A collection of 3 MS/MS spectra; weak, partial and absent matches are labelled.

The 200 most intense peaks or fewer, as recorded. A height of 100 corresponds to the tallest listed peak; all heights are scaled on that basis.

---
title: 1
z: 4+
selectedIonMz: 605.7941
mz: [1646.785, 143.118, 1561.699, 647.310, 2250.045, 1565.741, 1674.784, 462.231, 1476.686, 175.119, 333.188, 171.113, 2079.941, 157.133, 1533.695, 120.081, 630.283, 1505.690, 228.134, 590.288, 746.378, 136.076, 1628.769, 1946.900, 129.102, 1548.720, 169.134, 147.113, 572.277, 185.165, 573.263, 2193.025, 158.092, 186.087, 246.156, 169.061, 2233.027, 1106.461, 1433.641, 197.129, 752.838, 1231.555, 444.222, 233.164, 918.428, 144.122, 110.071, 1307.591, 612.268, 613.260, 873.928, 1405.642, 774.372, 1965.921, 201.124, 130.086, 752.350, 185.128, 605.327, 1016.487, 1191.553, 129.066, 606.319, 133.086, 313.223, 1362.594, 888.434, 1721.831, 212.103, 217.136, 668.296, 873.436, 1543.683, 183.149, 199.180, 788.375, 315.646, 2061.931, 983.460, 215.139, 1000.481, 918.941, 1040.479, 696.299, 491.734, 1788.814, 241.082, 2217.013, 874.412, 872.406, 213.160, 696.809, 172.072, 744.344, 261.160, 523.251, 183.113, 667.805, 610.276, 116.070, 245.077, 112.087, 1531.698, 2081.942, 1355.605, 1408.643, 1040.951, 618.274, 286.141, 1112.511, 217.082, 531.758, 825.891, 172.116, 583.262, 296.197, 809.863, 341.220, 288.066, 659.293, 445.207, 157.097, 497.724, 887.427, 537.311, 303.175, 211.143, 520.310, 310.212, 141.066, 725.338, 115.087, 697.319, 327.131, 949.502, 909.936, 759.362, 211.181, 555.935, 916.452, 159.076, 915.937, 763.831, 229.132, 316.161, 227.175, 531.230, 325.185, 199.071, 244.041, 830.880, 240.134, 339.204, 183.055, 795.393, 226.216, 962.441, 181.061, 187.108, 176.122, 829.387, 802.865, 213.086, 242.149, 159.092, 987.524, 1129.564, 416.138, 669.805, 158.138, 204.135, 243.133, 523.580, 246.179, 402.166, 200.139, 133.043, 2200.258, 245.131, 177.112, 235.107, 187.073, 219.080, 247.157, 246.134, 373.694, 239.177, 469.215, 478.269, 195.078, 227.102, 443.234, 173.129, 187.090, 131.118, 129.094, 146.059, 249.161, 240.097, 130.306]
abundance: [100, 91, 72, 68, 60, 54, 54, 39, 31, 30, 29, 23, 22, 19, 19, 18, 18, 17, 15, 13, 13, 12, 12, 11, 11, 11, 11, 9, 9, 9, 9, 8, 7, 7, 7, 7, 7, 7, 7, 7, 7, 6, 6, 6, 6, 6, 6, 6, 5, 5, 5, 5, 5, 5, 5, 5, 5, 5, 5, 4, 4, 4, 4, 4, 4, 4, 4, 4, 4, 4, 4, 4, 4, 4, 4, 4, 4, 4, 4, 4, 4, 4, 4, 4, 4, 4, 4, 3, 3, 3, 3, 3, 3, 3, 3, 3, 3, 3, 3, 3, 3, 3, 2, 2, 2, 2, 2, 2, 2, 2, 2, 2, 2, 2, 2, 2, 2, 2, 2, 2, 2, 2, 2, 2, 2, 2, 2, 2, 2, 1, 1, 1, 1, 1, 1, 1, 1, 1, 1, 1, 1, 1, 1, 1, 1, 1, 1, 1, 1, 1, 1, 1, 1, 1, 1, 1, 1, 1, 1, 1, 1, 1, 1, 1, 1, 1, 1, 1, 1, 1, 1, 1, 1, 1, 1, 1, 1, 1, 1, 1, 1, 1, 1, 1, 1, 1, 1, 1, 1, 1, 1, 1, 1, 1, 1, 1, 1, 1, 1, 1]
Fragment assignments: no assignments
Proposed peptide: unidentified

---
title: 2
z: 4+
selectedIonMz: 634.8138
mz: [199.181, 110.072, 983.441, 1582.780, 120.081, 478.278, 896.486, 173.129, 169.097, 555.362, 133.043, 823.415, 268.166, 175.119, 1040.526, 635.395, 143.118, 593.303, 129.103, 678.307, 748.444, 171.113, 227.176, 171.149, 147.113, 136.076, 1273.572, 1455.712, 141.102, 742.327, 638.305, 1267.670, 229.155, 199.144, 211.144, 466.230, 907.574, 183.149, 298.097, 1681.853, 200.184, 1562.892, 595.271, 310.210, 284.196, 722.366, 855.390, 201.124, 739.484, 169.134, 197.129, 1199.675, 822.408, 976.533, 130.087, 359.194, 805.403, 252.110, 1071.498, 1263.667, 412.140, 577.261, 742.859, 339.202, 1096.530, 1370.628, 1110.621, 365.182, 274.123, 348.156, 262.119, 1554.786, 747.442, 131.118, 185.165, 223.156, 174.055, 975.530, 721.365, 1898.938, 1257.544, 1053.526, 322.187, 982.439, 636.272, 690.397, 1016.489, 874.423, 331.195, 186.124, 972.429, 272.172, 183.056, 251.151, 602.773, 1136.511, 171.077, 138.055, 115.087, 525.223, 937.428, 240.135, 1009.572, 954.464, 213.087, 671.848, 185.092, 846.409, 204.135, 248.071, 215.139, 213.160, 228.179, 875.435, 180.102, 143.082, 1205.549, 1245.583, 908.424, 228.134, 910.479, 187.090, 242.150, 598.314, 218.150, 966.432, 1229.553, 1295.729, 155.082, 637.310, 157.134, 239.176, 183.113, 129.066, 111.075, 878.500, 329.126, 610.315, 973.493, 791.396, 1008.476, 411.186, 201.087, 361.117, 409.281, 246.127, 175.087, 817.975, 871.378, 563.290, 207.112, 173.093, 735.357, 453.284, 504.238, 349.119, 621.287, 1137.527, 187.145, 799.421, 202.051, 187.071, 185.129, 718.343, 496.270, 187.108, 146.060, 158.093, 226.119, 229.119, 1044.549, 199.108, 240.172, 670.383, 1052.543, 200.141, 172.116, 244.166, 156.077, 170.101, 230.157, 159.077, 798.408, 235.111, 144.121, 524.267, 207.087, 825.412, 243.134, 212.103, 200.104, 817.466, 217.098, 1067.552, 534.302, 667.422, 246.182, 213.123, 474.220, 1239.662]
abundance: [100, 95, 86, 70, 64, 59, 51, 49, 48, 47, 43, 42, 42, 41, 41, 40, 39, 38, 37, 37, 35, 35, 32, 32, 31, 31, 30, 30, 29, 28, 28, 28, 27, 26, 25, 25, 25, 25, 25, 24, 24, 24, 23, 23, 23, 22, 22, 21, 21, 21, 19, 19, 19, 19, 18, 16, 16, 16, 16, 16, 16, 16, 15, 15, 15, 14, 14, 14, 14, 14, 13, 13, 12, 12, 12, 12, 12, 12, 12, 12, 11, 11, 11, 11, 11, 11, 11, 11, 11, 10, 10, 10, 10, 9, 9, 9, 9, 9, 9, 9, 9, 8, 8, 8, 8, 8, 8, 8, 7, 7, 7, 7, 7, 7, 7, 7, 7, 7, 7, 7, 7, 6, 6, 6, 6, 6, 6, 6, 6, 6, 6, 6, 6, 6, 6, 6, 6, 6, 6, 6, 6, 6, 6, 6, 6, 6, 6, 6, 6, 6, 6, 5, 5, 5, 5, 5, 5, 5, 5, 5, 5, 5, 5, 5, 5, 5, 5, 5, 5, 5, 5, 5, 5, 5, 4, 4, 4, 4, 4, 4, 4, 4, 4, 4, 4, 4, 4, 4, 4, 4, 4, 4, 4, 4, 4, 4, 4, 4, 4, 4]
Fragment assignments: 199.18 is a2 | 110.07 is imm H | 1582.78 is b14 | 133.04 is imm C(cam) | 129.10 is y1-H2O | 678.31 is y5-CH4SO | 227.18 is b2 | 147.11 is y1 | 1273.57 is b11 | 638.31 is b5 | 466.23 is y3 | 1681.85 is b15 | 200.18 is a2 M+1 | 595.27 is y4 | 855.39 is y6 | 1199.68 is y10-CH4SO | 130.09 is y1-NH3 | 1263.67 is y10 | 412.14 is internal-C(cam)HN | 577.26 is y4-H2O | 1370.63 is b12 | 365.18 is y2 | 348.16 is y2-NH3 | 1554.79 is a14 | 1898.94 is y16 | 1053.53 is y8 | 636.27 is internal-PSDAQH | 1136.51 is b10 | 525.22 is internal-LC(cam)HN | 937.43 is b8 | 954.46 is y7 | 228.18 is b2 M+1 | 1245.58 is a11 | 111.08 is imm H M+1 | 610.32 is a5 | 791.40 is y6-CH4SO | 409.28 is internal-PIVV | 735.36 is b6 | 621.29 is b5-NH3 | 718.34 is b6-NH3 | 496.27 is a4 | 524.27 is b4
Proposed peptide: ILC(cam)HNPSDAQHPIVVLM(ox)ETW(diox)K
Conf.: 0.90

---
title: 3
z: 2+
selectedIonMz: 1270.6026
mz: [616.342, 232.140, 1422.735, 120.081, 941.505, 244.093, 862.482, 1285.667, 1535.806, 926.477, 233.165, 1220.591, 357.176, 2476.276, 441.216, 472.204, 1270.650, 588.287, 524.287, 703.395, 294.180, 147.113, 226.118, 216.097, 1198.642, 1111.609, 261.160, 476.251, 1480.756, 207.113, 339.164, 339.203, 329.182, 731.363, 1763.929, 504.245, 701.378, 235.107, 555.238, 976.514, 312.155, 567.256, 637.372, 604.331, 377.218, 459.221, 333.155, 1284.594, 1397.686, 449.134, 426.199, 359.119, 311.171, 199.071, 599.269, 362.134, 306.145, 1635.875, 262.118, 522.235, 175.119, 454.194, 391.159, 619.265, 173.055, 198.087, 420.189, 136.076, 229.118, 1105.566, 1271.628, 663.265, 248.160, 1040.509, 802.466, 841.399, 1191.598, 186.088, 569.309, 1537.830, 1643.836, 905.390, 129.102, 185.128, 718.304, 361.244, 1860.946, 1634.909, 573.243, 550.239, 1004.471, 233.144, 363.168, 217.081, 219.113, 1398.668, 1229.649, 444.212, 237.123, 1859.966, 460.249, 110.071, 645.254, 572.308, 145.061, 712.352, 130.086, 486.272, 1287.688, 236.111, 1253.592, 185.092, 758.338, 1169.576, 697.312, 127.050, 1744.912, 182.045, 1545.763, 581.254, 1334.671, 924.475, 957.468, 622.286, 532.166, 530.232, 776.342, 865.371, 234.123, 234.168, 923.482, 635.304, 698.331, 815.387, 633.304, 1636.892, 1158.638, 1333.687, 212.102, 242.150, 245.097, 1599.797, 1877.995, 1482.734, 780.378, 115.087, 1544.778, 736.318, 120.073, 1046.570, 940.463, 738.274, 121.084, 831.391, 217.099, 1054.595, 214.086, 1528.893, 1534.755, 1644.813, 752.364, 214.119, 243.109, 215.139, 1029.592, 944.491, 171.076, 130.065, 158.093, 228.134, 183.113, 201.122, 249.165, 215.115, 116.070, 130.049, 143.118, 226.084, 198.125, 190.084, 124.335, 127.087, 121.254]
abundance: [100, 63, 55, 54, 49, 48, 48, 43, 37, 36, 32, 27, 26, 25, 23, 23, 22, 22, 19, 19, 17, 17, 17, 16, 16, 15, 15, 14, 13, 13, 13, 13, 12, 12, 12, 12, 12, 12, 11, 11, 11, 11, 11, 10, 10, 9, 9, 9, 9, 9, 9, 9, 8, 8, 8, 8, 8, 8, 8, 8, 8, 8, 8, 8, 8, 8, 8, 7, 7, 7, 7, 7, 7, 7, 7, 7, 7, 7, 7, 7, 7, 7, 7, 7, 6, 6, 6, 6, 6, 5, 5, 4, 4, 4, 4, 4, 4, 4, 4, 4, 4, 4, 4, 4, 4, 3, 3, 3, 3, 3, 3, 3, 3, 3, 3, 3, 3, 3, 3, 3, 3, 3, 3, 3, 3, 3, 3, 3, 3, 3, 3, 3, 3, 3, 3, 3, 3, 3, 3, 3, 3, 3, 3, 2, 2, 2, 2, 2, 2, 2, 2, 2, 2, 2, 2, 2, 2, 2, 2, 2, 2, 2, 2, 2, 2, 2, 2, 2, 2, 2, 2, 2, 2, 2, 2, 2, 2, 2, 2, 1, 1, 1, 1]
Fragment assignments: 120.08 is imm F | 862.48 is y7-CH4SO | 926.48 is y7 | 233.17 is a2 | 1220.59 is y10-CH4SO | 441.22 is y3 | 588.29 is y4 | 524.29 is y4-CH4SO | 294.18 is y2 | 147.11 is y1 | 261.16 is b2 | 476.25 is a5 | 1480.76 is y12-CH4SO | 504.25 is b5 | 701.38 is y5 | 637.37 is y5-CH4SO | 377.22 is y3-CH4SO | 1284.59 is y10 | 1397.69 is y11 | 136.08 is imm Y | 1105.57 is y9-CH4SO | 1040.51 is y8 | 129.10 is y1-H2O | 130.09 is y1-NH3 | 1169.58 is y9 | 234.17 is a2 M+1 | 815.39 is b8-H2O | 1333.69 is y11-CH4SO | 121.08 is imm F M+1
Proposed peptide: FLN(deam)GALDTYFIDENPQLFM(ox)FK
Conf.: 0.90

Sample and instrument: The study's record names Spodoptera frugiperda and Trichoplusia ni. The peptides result from digestion with trypsin. Fragment m/z values are singly charged equivalents where a charge could be assigned, and as recorded otherwise.